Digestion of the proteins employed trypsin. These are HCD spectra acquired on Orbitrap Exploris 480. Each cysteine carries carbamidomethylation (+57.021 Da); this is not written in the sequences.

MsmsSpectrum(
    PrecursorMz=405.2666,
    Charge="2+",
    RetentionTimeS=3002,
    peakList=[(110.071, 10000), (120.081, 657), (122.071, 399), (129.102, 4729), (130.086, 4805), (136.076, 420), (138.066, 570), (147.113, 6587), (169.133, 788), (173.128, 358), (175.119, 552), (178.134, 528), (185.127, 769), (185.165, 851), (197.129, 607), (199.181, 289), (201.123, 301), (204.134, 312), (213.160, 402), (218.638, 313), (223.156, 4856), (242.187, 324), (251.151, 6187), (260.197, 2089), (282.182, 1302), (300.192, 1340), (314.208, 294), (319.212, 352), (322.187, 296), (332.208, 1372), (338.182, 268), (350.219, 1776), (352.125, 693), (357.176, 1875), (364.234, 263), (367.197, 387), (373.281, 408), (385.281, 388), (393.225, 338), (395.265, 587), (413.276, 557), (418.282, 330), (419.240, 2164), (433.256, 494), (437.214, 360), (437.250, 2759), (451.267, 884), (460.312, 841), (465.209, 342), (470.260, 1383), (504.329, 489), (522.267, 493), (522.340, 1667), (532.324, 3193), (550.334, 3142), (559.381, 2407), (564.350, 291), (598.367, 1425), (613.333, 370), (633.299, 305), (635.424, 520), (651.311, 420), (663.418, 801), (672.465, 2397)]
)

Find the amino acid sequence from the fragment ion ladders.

Taking the precursor at m/z 405.2666 with its charge of 2+, we get a neutral mass of 808.519 Da.

y fragments, read from the C-terminus, starting with one water and one proton (19.018):
y1 147.113: +128.095 = K
y2 260.197: +113.084 = L/I
y3 373.281: +113.084 = L/I
y? 672.465: +299.184 = an open gap
From the final y ion to the full peptide (MH+): 137.06 = H

b series | from N-terminus | start H+ (1.007):
b? 338.182: +337.175 = an open gap
b? 437.250: +99.068 = V
b? 550.334: +113.084 = L/I
b? 663.418: +113.084 = L/I
Between the last b ion and the whole peptide (MH+ - H2O): 128.10 = K

From b 338.182, y 672.465 and the neutral mass: 200.11 = possibly L/I + S, or T + V (order not shown)

That gives H<gap 200.11>VLLK; these steps do not settle the rest. Read L as L or I.

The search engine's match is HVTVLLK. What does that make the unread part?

Gap 200.11 -> VT (200.116)
Peptide mass: 808.517 Da (calculated).

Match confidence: 98%
Fragment annotation: {"110.07": "immonium H", "129.10": "y1-18", "130.09": "y1-17", "147.11": "y1", "173.13": "int(VT-28)", "185.17": "int(VL-28)", "201.12": "int(VT)", "213.16": "int(VL)", "242.19": "y2-18", "260.20": "y2", "282.18": "int(VTV-18)", "300.19": "int(VTV)", "314.21": "int(TVL)", "338.18": "b3", "373.28": "y3", "413.28": "int(VTVL)", "419.24": "b4-18", "437.25": "b4", "522.34": "a5", "532.32": "b5-18", "550.33": "b5", "635.42": "a6", "663.42": "b6", "672.47": "y6"}